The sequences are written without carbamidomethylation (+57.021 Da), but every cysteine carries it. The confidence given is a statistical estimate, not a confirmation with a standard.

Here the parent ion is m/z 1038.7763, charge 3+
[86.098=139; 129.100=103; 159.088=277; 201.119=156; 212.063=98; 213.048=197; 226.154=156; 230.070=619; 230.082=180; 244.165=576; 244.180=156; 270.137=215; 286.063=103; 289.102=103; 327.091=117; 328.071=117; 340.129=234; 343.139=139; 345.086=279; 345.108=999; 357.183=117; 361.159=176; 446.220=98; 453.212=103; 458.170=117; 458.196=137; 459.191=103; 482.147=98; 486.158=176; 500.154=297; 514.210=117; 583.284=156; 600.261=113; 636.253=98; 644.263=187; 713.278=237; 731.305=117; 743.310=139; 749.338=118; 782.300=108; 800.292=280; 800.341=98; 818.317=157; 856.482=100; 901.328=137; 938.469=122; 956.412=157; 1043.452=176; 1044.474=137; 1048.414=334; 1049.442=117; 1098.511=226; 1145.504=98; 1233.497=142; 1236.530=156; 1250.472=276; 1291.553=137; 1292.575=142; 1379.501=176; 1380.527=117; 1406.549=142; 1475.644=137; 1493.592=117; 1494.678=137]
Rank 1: NDDLWSSLSNSCLESDFTSGGVCHSDPK - 0.90
PTMs: only the fixed ones
Calculated monoisotopic mass: 3113.2979 Da
Explained intensity: 39%
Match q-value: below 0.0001
Protein: Endoplasmic reticulum aminopeptidase 2 (ERAP2, Q6P179)
Location: 492-519
Taxon: Homo sapiens
Observed mass: 3113.307 Da
Order not shown by the fragments: N1-D3, L8-D16, F17-T18, G20-V22, S25-D26, P27-K28
Explained peaks: y(2) 244.165; y(4) 446.220; y(5) 583.284; y(6) 743.310; y(9) 956.412; y(10) 1043.452; y(12) 1291.553; b(3) 345.108; b(4) 458.196; b(5) 644.263; b(6) 731.305; b(7) 818.317; y(2)-H2O 226.154; y(14)-H2O 1475.644; b(2)-H2O 212.063; b(2)-NH3 213.048; b(3)-H2O 327.091; b(3)-NH3 328.071; b(6)-H2O 713.278; CHSD internal 500.154; immonium L/I 86.098

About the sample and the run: Sample origin: Homo sapiens. The peptides come from proteins digested with trypsin. The experiment used TripleTOF 5600 as its mass spectrometer.